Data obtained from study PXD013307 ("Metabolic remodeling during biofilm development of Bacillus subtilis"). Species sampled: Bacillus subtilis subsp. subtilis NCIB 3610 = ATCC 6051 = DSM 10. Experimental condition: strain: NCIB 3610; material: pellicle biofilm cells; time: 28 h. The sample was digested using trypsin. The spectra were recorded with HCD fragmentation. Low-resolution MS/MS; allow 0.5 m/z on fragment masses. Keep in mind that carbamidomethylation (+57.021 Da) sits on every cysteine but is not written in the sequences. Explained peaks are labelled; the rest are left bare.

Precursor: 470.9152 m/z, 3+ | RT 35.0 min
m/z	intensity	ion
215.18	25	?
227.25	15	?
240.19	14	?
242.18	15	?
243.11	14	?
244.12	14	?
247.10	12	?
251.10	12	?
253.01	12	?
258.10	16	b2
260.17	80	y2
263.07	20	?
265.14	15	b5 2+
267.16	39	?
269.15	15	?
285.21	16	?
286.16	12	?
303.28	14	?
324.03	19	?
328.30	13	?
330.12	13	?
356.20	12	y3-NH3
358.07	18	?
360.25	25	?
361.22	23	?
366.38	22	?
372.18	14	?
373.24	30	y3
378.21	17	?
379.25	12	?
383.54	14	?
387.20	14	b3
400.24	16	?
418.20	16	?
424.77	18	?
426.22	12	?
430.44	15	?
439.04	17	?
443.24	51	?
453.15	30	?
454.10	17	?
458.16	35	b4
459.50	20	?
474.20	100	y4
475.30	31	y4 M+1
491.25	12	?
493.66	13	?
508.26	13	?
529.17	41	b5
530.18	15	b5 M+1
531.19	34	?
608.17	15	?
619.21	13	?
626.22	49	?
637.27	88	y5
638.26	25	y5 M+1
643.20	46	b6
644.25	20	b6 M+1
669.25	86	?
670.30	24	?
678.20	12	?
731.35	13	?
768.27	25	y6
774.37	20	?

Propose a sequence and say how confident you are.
{"KEEAANMYTILK": 0.99}

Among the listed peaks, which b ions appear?
b2, b3, b4, b5 and b6.

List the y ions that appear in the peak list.
y2, y3, y4, y5 and y6.

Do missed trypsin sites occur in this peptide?
1 (after K1).

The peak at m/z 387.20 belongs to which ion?
For m/z 387.20, the assignment is b3: the first 3 residues (KEE), charge 1+.